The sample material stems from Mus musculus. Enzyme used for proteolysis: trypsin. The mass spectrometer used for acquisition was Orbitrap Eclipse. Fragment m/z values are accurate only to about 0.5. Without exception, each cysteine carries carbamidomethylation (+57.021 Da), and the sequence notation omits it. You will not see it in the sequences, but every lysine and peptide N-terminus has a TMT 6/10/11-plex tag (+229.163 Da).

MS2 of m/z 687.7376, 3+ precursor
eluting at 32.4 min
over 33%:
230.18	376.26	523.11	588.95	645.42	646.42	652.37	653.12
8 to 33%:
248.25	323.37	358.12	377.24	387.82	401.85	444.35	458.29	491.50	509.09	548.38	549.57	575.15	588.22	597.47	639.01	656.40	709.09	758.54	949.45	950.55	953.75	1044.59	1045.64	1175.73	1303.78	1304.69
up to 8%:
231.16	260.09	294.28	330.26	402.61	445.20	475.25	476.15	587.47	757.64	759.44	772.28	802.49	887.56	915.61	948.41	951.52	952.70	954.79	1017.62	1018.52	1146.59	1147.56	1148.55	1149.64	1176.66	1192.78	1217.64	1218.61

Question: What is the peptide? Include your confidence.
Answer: KQSIEMQLPGDK, probability 99%

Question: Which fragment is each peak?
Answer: b1^2 (294.28); y4^2 (323.37); b2^2 or y1-H2O (358.12); y1 (376.26); y1 13C (377.24); b3^2 (401.85); b4^2 (458.29); y2 (491.50); y7^2 (509.09); b5^2 (523.11); y3 (548.38); b1 (587.47); b6^2 (588.22); y4 (645.42); y4 13C (646.42); b7^2 (652.37); b8^2 (709.09); b9^2 (757.64); y5 (758.54); y5 13C (759.44); b3 (802.49); b4 (915.61); y7 (1017.62); b5 (1044.59); b5 13C (1045.64); y8 (1146.59); b6 (1175.73); b6 13C (1176.66); b7 (1303.78)

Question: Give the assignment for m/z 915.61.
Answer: That peak, m/z 915.61, is b4: the first 4 residues (KQSI), charge 1+.